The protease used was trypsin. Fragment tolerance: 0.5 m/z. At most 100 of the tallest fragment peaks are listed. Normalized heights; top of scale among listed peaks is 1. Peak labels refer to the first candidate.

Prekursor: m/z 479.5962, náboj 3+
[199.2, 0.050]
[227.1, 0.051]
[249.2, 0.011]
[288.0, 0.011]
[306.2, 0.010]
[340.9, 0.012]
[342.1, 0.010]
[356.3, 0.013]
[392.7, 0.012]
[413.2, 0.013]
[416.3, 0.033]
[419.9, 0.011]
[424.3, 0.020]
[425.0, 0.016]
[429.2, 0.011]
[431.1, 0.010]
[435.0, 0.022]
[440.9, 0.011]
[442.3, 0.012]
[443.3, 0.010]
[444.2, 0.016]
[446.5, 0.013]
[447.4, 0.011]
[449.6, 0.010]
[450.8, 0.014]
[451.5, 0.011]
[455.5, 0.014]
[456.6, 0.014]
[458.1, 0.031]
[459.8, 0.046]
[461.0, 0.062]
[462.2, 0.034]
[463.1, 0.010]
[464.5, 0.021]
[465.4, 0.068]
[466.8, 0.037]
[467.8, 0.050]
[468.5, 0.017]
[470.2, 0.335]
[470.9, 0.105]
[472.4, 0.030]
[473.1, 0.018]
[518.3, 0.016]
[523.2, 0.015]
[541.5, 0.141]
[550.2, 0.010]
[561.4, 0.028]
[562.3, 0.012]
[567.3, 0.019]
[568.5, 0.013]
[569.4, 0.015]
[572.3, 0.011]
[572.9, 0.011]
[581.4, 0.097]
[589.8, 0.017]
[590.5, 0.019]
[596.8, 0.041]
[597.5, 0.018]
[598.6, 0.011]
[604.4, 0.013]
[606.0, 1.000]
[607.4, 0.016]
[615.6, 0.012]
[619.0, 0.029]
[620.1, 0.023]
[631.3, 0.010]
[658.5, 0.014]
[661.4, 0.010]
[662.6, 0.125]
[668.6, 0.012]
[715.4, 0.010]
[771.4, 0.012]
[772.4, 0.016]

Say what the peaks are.
mz,ion
199.2,a2
227.1,b2
416.3,y3
459.8,y9(2+)
466.8,b9-H2O(2+)
470.2,y4-NH3
541.5,y10(2+)
596.8,y11-H2O(2+)
606.0,y11(2+)
662.6,y12(2+)

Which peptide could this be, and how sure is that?
LLEYAADSSALKR (confident)

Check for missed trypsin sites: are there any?
The count is 1, after K12.

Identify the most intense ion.
mz=606.0; ion=y11(2+); description=the last 11 residues (EYAADSSALKR), charge 2+

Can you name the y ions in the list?
y3, y9, y10, y11 and y12.